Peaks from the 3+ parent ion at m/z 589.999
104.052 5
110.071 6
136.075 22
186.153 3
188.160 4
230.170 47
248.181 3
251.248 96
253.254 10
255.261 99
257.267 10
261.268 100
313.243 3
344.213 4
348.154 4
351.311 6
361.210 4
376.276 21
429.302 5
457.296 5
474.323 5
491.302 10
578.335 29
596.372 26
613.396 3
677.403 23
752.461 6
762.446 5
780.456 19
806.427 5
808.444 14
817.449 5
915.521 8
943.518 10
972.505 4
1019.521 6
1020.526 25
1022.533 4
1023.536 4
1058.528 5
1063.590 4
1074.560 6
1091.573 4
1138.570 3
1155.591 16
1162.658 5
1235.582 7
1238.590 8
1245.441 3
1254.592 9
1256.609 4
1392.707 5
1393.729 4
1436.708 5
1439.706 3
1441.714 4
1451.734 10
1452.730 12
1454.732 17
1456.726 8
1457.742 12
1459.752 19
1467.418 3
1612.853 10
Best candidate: (+229.16)-GGIRPSYMVSDK(+229.16) (prob. 99%)
PTMs: a TMT 6/10/11-plex tag on the N-terminus and a TMT 6/10/11-plex tag on K12
Calculated mass: 1766.9755 Da
Bonds covered: 9 of 11
From protein: Trichohyalin-plectin-homology domain-containing protein (MGAL_10B032297, A0A8B6CA14)
Protein positions: 507-518
Protein's organism: Mytilus galloprovincialis
Assignments: intact tag 230.170, y3 578.335, b4-NH3 596.372, y4 677.403, Y immonium 136.075, y1 376.276, b6-NH3 780.456, y8 1155.591, y5 808.444, b7-NH3 943.518, y2 491.302, b8-NH3 1074.560, b3 457.296, y7 1058.528, a3 429.302, b11 1392.707, M immonium 104.052, b8 1091.573, b2 344.213, a8 1063.590, int(PSY) 348.154, b4 613.396, y8-NH3 1138.570

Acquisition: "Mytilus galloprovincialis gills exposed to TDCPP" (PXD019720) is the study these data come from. The sample analysed here came from Mytilus galloprovincialis. Experimental condition: run type: fraction series; material: gills; mixed conditions: control, solvent control (acetone) and TDCPP 10 µg/L at 7 and 28 days; extract: high pH reversed-phase peptide fraction; fraction: fraction 6. The digest was prepared with trypsin. MS used: LTQ Orbitrap Elite.